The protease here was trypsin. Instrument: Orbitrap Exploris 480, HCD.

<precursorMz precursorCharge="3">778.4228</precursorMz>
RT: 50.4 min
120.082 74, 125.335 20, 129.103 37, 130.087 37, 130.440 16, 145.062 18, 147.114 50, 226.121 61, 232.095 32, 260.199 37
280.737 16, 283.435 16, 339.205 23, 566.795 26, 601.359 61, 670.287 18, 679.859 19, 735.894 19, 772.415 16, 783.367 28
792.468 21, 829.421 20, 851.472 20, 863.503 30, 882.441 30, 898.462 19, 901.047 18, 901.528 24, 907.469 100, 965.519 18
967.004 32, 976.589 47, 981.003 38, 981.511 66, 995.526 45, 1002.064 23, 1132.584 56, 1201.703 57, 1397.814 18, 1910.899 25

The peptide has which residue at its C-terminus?
Lysine (K).

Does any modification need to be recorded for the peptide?
None.

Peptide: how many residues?
A total of 22 residues.

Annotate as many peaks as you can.
mz,ion
120.082,imm(F)
129.103,y1-18
130.087,y1-17
145.062,b2
147.114,y1
226.121,int(PQ)
232.095,b3
260.199,y2
339.205,int(PQL)
566.795,b11(2+)
601.359,y11(2+)
670.287,b7
735.894,b14(2+)
783.367,b8
792.468,y7
863.503,y8
882.441,b9
898.462,b18-18(2+)
907.469,b18(2+)
976.589,y9
981.003,b19(2+)
981.511,b19(2+) isotope
995.526,b10
1002.064,y18(2+)
1132.584,b11
1201.703,y11

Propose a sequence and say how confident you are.
SGSVSDHLVLHPQLATGNFIIK, 99%

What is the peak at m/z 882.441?
It is b9 at m/z 882.441: the first 9 residues (SGSVSDHLV), charge 1+.

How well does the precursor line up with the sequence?
A theoretical m/z of 778.4253 puts the error at -3.2 ppm.

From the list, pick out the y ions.
y1, y2, y7, y8, y9, y11 and y18.